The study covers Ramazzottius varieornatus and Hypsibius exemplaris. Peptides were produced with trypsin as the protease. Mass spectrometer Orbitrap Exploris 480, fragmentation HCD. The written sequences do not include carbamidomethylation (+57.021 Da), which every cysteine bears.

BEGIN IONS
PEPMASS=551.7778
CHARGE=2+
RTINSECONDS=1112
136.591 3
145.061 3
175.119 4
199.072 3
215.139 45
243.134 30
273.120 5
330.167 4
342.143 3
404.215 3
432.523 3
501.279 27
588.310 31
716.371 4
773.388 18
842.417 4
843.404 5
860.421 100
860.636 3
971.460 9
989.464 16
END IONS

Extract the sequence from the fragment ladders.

In neutral form, the 2+ precursor at m/z 551.7778 has a mass of 1101.541 Da.

Start at 19.018 (water plus a proton) and follow the y series from the C-terminus:
y1 175.119: +156.101 = R
y? 501.279: +326.160 = residues not identified by this step
y? 588.310: +87.031 = S
y? 716.371: +128.061 = Q
y? 773.388: +57.017 = G
y? 860.421: +87.033 = S
y? 989.464: +129.043 = E
Gap between the last y ion and the whole peptide (MH+): 113.08 = L/I

b series read N-terminus first; origin at a proton (1.007):
b2 243.134: +242.127 = perhaps E + L/I, or K + N (order unknown)
b3 330.167: +87.033 = S

Reading, N- to C-terminus: LESGQS(326.160 Da)R (unresolved stretches are given as masses). Mass does not tell L from I, so L stands for either.

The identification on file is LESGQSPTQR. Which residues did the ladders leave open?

PTQ weighs 326.159, for the gap of 326.160.
Total: 1101.541 Da calculated, 1101.541 Da from the precursor.

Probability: 0.99
Interpreted peaks: 145.06 int. SG, 175.12 y1, 215.14 a2, 243.13 b2, 273.12 int. SGQ, 330.17 b3, 501.28 y4, 588.31 y5, 716.37 y6, 773.39 y7, 842.42 y8-H2O, 843.40 y8-NH3, 860.42 y8, 971.46 y9-H2O, 989.46 y9